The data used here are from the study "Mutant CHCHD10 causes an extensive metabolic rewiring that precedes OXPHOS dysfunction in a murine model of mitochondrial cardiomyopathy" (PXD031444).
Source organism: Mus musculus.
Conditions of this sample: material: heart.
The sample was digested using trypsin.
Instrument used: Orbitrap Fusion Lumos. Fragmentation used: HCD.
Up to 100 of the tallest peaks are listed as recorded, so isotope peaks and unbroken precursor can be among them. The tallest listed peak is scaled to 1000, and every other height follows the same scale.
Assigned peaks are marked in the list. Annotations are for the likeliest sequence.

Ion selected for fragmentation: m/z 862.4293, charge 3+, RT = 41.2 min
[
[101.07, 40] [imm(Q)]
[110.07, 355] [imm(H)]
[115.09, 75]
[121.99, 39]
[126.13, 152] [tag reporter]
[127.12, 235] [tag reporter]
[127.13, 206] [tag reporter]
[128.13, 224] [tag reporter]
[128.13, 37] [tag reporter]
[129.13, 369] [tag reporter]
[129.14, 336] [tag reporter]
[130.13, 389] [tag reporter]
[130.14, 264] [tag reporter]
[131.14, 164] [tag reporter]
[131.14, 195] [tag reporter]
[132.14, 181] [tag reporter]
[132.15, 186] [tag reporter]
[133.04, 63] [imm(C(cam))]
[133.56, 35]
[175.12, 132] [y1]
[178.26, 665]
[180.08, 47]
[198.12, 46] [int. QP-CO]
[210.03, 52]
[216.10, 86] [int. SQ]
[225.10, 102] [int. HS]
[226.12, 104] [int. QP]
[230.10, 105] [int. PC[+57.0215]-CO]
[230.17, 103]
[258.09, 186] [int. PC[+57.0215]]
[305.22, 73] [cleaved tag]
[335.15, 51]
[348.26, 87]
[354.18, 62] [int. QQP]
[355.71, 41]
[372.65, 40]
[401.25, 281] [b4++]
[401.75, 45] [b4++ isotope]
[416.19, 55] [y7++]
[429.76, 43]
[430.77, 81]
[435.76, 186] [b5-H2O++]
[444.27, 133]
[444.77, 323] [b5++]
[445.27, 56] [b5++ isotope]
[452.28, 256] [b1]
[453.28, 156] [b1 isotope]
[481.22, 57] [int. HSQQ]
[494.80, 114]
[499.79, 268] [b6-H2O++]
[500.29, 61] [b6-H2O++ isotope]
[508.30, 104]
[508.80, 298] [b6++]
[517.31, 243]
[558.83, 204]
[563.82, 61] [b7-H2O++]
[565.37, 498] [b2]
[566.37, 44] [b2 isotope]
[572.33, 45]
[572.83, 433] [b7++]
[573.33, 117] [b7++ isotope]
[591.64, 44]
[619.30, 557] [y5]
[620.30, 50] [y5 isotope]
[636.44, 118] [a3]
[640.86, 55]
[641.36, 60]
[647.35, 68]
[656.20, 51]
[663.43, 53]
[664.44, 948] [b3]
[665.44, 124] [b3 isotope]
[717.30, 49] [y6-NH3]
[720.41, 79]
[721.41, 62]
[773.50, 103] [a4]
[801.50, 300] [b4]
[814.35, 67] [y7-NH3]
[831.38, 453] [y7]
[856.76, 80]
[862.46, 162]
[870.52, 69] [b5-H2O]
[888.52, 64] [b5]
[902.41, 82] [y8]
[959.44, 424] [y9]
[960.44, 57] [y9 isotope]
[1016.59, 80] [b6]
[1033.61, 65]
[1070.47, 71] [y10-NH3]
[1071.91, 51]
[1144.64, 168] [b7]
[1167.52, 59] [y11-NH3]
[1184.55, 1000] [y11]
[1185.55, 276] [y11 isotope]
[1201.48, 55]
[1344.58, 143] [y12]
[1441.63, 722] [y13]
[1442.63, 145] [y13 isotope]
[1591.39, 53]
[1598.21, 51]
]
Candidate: [+304.2071]-FLVHSQQPC[+57.0215]PQGAPDC[+57.0215]QGVR
Conf.: almost certain
Next best: -
Mods: a TMTpro tag on the N-terminus, carbamidomethylation on C9 and carbamidomethylation on C16 | Calculated monoisotopic mass: 2584.2600 Da | Error: +2.4 ppm | Intensity explained: 81% | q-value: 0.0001 | Order not shown by the fragments: P10-Q11, P14-D15, C16-V19